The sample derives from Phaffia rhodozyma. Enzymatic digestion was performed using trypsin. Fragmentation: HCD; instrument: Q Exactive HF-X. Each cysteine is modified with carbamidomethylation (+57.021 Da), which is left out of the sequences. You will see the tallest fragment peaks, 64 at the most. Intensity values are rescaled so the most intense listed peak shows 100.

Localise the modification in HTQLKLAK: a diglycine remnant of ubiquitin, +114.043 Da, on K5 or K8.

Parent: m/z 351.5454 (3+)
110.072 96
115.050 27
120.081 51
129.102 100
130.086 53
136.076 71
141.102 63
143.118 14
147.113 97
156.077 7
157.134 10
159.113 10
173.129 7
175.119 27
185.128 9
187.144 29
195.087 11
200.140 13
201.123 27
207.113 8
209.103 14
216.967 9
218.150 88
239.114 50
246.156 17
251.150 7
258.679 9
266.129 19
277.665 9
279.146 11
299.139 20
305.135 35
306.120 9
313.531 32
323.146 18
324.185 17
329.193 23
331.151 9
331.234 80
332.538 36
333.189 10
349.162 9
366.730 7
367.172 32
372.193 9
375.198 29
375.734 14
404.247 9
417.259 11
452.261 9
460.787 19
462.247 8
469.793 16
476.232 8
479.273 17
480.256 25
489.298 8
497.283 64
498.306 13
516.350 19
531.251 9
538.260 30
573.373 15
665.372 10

Modified at K5: HTQLK[GG]LAK. Putting the modification on K5 matches y1 at 147.113, y2 at 218.150 and y3 at 331.234; putting it on K8 does not.

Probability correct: 99%
Peak labels: 110.072 [Imm-H] | 129.102 [y1-H2O] | 130.086 [y1-NH3] | 147.113 [y1] | 200.140 [y2-H2O] | 201.123 [y2-NH3] | 218.150 [y2] | 239.114 [b2] | 331.234 [y3] | 349.162 [b3-H2O] | 367.172 [b3] | 452.261 [a4] | 462.247 [b4-H2O] | 480.256 [b4] | 573.373 [y4]